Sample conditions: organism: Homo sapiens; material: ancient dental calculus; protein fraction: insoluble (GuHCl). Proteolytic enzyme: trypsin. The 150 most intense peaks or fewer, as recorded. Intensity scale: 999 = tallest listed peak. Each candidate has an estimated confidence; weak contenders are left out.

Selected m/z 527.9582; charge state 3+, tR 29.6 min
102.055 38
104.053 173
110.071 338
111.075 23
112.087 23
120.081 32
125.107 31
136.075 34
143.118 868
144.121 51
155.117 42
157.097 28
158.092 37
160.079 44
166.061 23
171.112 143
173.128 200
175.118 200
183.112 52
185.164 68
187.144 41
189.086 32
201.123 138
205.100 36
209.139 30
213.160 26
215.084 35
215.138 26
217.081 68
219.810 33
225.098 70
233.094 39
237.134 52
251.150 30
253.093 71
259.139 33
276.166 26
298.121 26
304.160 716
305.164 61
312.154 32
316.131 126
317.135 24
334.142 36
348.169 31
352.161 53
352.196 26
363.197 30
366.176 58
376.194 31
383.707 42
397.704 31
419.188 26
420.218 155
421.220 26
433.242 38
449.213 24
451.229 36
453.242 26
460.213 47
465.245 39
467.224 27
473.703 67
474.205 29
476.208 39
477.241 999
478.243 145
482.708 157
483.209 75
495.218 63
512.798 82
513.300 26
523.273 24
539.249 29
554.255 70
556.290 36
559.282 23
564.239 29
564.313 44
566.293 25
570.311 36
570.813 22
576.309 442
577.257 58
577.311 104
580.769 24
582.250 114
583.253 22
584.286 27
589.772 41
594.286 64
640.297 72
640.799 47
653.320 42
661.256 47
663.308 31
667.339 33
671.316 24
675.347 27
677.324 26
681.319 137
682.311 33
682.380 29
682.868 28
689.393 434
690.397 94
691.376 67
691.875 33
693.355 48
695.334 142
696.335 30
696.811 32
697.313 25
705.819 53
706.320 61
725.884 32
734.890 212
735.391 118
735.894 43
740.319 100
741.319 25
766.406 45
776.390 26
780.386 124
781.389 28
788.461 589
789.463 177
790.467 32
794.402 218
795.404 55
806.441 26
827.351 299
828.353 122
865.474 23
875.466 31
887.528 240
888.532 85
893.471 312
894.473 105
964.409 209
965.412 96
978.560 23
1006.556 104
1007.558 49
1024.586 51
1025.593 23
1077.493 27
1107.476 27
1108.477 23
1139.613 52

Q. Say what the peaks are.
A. y1 (175.118), y2 (276.166), y3 (363.197), y4 (420.218), y5 (477.241), y6 (576.309), y7 (689.393), y8 (788.461), y9 (887.528), y10 (1024.586), y10²⁺ (512.798), y11 (1139.613), y11²⁺ (570.311), y13²⁺ (691.376), y14²⁺ (734.890), b2 (201.123), b6 (695.334), b6²⁺ (348.169), b7 (794.402), b7²⁺ (397.704), b8 (893.471), b9 (1006.556), y1-NH3 (158.092), y2-NH3 (259.139), y5-NH3 (460.213), y6-NH3 (559.282), y14-H2O²⁺ (725.884), b2-H2O (183.112), b3-H2O (312.154), b6-H2O (677.324), b7-H2O (776.390), b8-H2O (875.466), a2 (173.128), a6 (667.339), a7 (766.406), a8 (865.474), a9 (978.560), internal VG (157.097), internal VL-CO (185.164), internal ST (189.086), internal HV-CO (209.139), internal VL (213.160), internal SE (217.081), internal DH-CO (225.098), internal HV (237.134), internal DH (253.093), internal DHV (352.161), internal IDH (366.176), internal DHVV (451.229), internal IDHV (465.245), internal EIDH (495.218), E immonium (102.055), H immonium (110.071), R-NH3 immonium (112.087), H immonium isotope (111.075), y4 isotope (421.220), y5 isotope (478.243), y10²⁺ isotope (513.300), y11²⁺ isotope (570.813), y6 isotope (577.311), y7 isotope (690.397), y13²⁺ isotope (691.875), b6 isotope (696.335), y14²⁺ isotope (735.391), y14²⁺ 2nd isotope (735.894), y8 isotope (789.463), y8 2nd isotope (790.467), b7 isotope (795.404), y9 isotope (888.532), b8 isotope (894.473), b9 isotope (1007.558), y10 isotope (1025.593)

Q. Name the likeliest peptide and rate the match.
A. LSEIDHVVLVGGSTR
ID confidence: secure
Lower-ranked matches: n/a

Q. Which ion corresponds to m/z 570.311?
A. m/z 570.311 is assigned as y11²⁺, that is, the last 11 residues (DHVVLVGGSTR), charge 2+.

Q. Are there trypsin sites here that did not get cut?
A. None.

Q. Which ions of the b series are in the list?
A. b2, b6, b7, b8 and b9.

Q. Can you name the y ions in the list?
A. y1, y2, y3, y4, y5, y6, y7, y8, y9, y10, y11, y13 and y14.